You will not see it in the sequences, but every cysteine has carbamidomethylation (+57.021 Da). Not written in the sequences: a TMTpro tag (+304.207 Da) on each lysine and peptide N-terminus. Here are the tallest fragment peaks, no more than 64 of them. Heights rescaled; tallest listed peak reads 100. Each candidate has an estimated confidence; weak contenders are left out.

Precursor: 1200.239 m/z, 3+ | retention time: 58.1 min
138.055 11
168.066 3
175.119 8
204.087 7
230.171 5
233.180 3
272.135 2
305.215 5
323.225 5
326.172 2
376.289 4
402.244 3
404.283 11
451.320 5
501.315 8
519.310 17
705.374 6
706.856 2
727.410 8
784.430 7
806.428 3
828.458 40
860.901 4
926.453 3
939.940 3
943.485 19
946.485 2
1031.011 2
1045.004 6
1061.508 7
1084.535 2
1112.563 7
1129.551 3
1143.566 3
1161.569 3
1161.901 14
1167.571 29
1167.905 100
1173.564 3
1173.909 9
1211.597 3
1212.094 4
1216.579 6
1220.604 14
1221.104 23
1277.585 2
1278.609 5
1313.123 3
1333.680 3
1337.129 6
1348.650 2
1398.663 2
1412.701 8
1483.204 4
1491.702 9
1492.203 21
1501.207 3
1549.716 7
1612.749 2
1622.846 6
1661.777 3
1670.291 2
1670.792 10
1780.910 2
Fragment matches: precursor-H3PO4³⁺ M+1 at 1167.905, y7 at 828.458, precursor-H3PO4³⁺ at 1167.571, y23²⁺ M+1 at 1221.104, y29-H3PO4²⁺ M+1 at 1492.203, y8 at 943.485, b2 at 519.310, y23²⁺ at 1220.604, b1 at 404.283, y29-H3PO4²⁺ at 1491.702, y4 at 501.315, y6 at 727.410, y1 at 175.119, y13 at 1412.701, b8-H3PO4 at 1061.508, y21²⁺ at 1112.563, b4 at 705.374, b18-H3PO4²⁺ at 1045.004, b24-H3PO4²⁺ at 1337.129, y11 at 1216.579, y15 at 1622.846, intact tag at 305.215, a1 at 376.289, b14-H3PO4²⁺ at 860.901, y23-NH3²⁺ at 1212.094, y10 at 1129.551, b16-H3PO4²⁺ at 939.940, b5 at 806.428, y3 at 402.244, y8-NH3 at 926.453, y23-H2O²⁺ at 1211.597, b10-H3PO4 at 1277.585, int. PEV at 326.172, y2-NH3 at 272.135, y17 at 1780.910, y27-H3PO4²⁺ at 1398.663, b7-H3PO4 at 946.485, y13²⁺ at 706.856
Possible identities:
  VDGETAS[+79.9663]DSESRAESAPLPVSADDTPEVLNR, favoured, 70%
  VDGETASDS[+79.9663]ESRAESAPLPVSADDTPEVLNR, outside chance, 10%
  VDGET[+79.9663]ASDSESRAESAPLPVSADDTPEVLNR, outside chance, 5%
These differ only in where the modification sits.
Protein match: Phosphatidate cytidylyltransferase 2 (CDS2, O95674) | Residues: 27-57 | Organism: Homo sapiens | Observed mass: 3597.695 Da

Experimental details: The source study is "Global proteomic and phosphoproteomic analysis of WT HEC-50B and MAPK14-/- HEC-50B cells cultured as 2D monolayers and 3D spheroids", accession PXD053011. This sample is of Homo sapiens origin. Cleavage enzyme: trypsin. Which instrument and fragmentation? Orbitrap Exploris 480 and HCD.